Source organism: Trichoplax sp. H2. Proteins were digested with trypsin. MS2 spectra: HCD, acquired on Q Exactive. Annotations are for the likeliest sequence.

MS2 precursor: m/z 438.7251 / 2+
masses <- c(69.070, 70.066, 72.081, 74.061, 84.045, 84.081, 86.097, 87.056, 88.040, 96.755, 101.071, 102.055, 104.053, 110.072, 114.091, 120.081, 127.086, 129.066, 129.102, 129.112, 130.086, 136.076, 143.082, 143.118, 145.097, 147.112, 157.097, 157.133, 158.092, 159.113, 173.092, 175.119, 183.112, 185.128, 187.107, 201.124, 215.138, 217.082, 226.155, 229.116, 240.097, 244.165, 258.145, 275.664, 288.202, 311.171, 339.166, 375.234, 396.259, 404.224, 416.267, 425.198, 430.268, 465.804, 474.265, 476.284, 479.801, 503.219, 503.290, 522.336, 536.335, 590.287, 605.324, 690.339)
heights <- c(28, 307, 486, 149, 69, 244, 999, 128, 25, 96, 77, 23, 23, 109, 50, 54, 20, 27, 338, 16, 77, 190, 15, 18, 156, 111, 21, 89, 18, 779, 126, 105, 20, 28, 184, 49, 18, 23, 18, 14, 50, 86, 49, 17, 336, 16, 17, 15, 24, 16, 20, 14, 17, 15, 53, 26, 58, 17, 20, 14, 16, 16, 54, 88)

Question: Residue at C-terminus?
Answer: R, that is, arginine.

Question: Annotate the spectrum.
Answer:
72.081	immonium V
74.061	immonium T
86.097	immonium L/I
88.040	immonium D
129.112	immonium R
158.092	y1-NH3
159.113	a2
175.119	y1
183.112	int(VT-H2O)
187.107	b2
201.124	int(VT)
217.082	int(TD)
229.116	int(DI)
288.202	y2
474.265	y4
690.339	y6

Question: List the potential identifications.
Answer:
- SVTDADIR (90%)

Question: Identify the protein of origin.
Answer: vesicle-fusing ATPase (TRIADDRAFT_58897, B3S3Z3, Trichoplax adhaerens), residues 764 to 771.

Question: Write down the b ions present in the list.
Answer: b2.

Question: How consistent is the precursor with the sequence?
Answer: By calculation the m/z is 438.7247, which means an error of +0.9 ppm.